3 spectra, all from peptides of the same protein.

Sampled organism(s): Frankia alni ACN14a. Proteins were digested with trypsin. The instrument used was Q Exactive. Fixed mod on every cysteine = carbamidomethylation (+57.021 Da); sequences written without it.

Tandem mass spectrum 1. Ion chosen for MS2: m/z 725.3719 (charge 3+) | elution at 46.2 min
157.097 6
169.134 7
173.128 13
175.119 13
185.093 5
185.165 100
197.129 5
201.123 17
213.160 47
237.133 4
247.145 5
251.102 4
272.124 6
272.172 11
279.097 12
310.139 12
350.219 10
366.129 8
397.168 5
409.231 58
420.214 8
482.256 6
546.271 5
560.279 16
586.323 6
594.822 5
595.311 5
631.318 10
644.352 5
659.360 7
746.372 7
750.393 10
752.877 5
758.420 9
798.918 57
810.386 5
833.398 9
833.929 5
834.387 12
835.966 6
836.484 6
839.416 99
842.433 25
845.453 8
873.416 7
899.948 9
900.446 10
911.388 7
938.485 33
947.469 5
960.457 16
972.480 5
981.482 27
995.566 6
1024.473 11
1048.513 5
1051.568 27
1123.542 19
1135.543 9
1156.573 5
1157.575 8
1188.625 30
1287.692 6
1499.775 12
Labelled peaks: 157.097 is internal-SP-CO, 169.134 is internal-VP-CO, 175.119 is y1, 185.093 is internal-SP, 185.165 is a2, 197.129 is internal-VP, 213.160 is b2, 237.133 is internal-VH, 251.102 is internal-YD-CO, 272.172 is y2, 279.097 is internal-YD, 310.139 is internal-PPD, 350.219 is internal-VHL, 366.129 is internal-YDS, 409.231 is y3, 420.214 is y7 2+, 546.271 is internal-PPDVH, 594.822 is y10 2+, 644.352 is y11 2+, 750.393 is y13 2+, 798.918 is y14 2+, 839.416 is y7, 842.433 is y15 2+, 899.948 is y16 2+, 900.446 is y16 2+ 13C, 938.485 is y8, 972.480 is y17-H2O 2+, 981.482 is y17 2+, 1051.568 is y9, 1123.542 is b10, 1188.625 is y10, 1287.692 is y11, 1499.775 is y13
Possible sequences:
  IVYDSPPDVHLVPAFDHPR, probability 0.99
Likely co-fragmented peptide: AAEVGVGFVDAPVSGGQAGAEAGR (3+, m/z 724.70): 272.124 is b3, 560.279 is y6, 631.318 is y7, 873.416 is y10, 1156.573 is y13

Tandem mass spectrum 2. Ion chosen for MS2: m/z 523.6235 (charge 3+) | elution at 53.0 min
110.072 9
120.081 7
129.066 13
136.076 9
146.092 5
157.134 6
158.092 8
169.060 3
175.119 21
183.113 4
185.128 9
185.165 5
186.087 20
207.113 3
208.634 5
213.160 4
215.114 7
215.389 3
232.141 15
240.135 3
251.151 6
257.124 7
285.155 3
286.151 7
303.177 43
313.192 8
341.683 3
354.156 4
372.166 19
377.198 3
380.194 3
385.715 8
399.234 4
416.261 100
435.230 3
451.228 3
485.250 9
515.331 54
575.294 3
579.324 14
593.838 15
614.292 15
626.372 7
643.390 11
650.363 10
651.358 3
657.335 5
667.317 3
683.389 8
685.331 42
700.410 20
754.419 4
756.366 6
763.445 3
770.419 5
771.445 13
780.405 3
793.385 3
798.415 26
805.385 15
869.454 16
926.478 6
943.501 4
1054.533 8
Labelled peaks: 110.072 is Imm-H, 120.081 is Imm-F, 129.066 is internal-AG, 157.134 is internal-AL-CO, 158.092 is y1-NH3, 175.119 is y1, 185.128 is internal-AL, 185.165 is internal-VL-CO, 186.087 is internal-GQ, 207.113 is a2, 208.634 is y4 2+, 213.160 is internal-VL, 215.114 is y2-NH3, 232.141 is y2, 251.151 is internal-HI, 257.124 is internal-AGQ, 285.155 is internal-GQV, 286.151 is y3-NH3, 303.177 is y3, 354.156 is b3-H2O, 372.166 is b3, 380.194 is internal-HIE, 399.234 is y4-NH3, 416.261 is y4, 435.230 is b8 2+, 451.228 is internal-HIEA, 485.250 is b4, 515.331 is y5, 614.292 is b5, 643.390 is y6, 657.335 is a6, 667.317 is b6-H2O, 683.389 is y7-NH3, 685.331 is b6, 700.410 is y7, 754.419 is y8-NH3, 770.419 is a7, 771.445 is y8, 780.405 is b7-H2O, 798.415 is b7, 869.454 is b8, 926.478 is b9, 1054.533 is b10
Possible sequences:
  SFHIEALAGQVLAGR, probability 0.99

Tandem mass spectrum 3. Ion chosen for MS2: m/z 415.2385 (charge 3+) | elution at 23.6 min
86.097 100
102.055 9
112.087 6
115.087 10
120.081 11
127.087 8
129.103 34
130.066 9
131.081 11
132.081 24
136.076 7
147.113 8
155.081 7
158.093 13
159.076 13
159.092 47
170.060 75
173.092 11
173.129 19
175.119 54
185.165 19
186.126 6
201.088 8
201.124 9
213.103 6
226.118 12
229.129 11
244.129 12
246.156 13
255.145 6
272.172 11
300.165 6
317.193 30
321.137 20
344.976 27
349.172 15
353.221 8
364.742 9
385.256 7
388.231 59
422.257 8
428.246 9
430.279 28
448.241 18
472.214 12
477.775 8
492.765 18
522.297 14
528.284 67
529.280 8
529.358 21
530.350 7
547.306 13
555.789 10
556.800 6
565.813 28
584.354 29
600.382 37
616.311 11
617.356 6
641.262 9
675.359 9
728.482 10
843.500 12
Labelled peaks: 86.097 is Imm-L/I, 102.055 is Imm-E, 112.087 is Imm-R-NH3, 158.093 is y1-NH3, 173.129 is a2, 175.119 is y1, 201.124 is b2, 229.129 is y2-NH3, 246.156 is y2, 300.165 is y3-NH3, 317.193 is y3, 364.742 is y7 2+, 422.257 is y8 2+, 430.279 is y4, 477.775 is y9-H2O 2+, 522.297 is y10 2+, 565.813 is y11 2+, 600.382 is y6, 728.482 is y7, 843.500 is y8
Possible sequences:
  LSAEDKAVIAAR, probability 0.99

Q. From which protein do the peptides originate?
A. Nucleotidyltransferase (FRAAL6649, Q0RBB4).

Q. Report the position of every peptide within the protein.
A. LSAEDKAVIAAR (86-97), IVYDSPPDVHLVPAFDHPR (186-204), SFHIEALAGQVLAGR (255-269).

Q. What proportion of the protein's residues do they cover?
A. 46 of the 355 residues, or 13%.